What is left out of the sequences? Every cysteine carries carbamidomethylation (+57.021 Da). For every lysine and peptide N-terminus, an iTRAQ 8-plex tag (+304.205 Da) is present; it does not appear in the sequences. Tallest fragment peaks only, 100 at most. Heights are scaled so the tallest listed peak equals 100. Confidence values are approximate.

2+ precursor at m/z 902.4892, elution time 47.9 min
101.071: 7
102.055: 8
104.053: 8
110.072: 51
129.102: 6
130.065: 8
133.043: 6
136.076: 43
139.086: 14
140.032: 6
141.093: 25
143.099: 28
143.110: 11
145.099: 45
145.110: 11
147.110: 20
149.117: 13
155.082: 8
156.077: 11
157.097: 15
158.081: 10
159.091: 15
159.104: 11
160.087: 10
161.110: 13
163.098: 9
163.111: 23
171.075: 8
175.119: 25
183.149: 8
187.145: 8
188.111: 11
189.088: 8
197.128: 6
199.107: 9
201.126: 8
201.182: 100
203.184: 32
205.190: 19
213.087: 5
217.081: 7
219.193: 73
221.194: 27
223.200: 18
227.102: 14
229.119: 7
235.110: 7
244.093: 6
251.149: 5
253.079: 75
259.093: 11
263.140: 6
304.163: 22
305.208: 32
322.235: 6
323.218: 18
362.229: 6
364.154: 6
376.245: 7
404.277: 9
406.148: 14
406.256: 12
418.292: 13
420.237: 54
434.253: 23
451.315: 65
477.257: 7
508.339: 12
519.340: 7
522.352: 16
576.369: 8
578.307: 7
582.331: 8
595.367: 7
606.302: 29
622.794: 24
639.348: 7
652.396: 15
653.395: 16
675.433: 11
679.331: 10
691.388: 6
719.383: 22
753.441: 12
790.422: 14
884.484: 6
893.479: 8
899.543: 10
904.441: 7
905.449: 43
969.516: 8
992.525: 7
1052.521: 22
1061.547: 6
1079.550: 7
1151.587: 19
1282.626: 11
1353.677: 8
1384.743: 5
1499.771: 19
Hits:
1) DGELADFVMAK 99%
Chemical formula: C66[13C]14H130N18[15N]2O24S | Precursor mass error: -3.3 ppm | Cleavages seen: 10 of 10 | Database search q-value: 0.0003 | Protein's organism: Penaeus vannamei | Residues whose order the peaks leave open: none
Peak assignments: 102.055: E immonium, 104.053: M immonium, 420.237: b1, 451.315: y1, 477.257: b2, 522.352: y2, 578.307: a3, 606.302: b3, 653.395: y3, 691.388: a4, 719.383: b4, 790.422: b5, 893.479: p-H2O^2+, 899.543: y5, 905.449: b6, 1052.521: b7, 1151.587: b8, 1282.626: b9, 1353.677: b10, 1384.743: y10

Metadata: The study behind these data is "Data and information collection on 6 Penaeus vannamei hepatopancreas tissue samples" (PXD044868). The sample comes from Penaeus vannamei. Sample conditions: material: hepatopancreas; treatment: white spot syndrome virus infection; time: 12 h post infection. Peptides were generated by digestion with trypsin. Mass spectrometer: Q Exactive HF.